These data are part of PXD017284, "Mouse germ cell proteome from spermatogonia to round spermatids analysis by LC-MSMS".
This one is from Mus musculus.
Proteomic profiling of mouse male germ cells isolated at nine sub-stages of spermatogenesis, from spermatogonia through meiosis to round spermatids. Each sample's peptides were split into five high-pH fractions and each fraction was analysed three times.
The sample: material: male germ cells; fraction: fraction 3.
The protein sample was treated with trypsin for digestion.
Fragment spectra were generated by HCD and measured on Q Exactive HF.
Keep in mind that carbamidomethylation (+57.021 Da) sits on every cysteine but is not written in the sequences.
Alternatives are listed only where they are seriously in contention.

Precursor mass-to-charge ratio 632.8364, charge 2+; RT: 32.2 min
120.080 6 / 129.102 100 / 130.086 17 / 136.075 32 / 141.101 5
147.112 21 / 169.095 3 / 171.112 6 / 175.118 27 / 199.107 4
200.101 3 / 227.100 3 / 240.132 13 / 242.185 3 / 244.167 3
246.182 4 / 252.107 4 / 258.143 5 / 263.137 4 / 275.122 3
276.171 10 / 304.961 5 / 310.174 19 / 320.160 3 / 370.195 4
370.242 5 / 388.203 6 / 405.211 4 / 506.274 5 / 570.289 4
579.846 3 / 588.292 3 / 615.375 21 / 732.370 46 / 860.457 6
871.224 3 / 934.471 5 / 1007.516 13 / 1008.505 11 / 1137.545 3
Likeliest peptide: KEFKPEISMR
Probability correct: 0.99
Could also be: none close
PTMs: none
Elemental formula: C56H93N15O16S
Source protein: Protein diaphanous homolog 3 (Diaph3, Q9Z207)
Residues: 617-626
Species: Mus musculus
Peaks accounted for:
175.118: y1
506.274: y4
732.370: y6
860.457: y7
1007.516: y8
258.143: b2
405.211: b3
240.132: b2-H2O
120.080: immonium F